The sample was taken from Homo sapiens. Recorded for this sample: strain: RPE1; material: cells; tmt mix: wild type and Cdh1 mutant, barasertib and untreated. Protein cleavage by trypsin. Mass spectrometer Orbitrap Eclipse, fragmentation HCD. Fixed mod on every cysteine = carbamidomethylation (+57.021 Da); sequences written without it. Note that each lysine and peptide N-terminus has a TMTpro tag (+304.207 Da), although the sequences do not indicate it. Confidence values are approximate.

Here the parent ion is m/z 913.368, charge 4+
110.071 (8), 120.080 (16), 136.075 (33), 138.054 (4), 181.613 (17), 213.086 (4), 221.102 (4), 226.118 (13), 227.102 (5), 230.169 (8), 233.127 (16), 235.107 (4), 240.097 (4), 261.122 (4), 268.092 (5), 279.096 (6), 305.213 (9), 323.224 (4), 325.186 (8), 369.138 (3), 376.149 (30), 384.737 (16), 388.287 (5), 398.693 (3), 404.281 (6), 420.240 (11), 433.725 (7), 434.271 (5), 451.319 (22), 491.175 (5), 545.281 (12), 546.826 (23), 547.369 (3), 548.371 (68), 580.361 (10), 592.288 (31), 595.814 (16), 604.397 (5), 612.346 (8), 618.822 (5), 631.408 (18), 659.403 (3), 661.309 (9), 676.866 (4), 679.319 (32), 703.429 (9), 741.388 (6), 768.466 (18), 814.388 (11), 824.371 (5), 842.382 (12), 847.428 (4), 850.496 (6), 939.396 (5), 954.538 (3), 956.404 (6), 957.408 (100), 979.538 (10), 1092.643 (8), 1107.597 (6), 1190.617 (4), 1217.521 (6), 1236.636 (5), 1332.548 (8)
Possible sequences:
1. DGDSYDPYDFS[+79.9663]DT[+79.9663]EEEMPQVHT[+79.9663]PK: highly likely, 90%
Mods: phosphorylation on S11, phosphorylation on T13 and phosphorylation on T22
Formula: C136[13C]14H221N30[15N]4O63P3S
Theoretical neutral mass: 3649.4419 Da
Explained intensity: 79%
Bonds covered: 11 of 23
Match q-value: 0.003
Species: Homo sapiens
Residues the ladder does not order: G2-D3, P7-Y8, F10-M17, P18-V20, H21-T22
Ions assigned: {"957.408": "b6", "548.371": "y2", "136.075": "Y immonium", "679.319": "b4", "592.288": "b3", "376.149": "int YDP", "546.826": "y7-H3PO4++", "451.319": "y1", "631.408": "y3-H3PO4", "768.466": "y4-H3PO4", "595.814": "y7++", "120.080": "F immonium", "384.737": "y4-H3PO4++", "233.127": "int PY-CO", "226.118": "int PQ", "842.382": "b5", "814.388": "a5", "420.240": "b1", "661.309": "b4-H2O", "305.213": "whole tag", "1332.548": "b9", "612.346": "y8-H3PO4++", "1092.643": "y7-H3PO4", "325.186": "int PQV", "110.071": "H immonium", "433.725": "y4++", "1217.521": "b8", "279.096": "int YD", "741.388": "y10-H3PO4++", "434.271": "y5-H3PO4++", "491.175": "int DPYD", "824.371": "b5-H2O", "939.396": "b6-H2O", "213.086": "int DP", "261.122": "int PY", "676.866": "y9-H3PO4++", "1190.617": "y7"}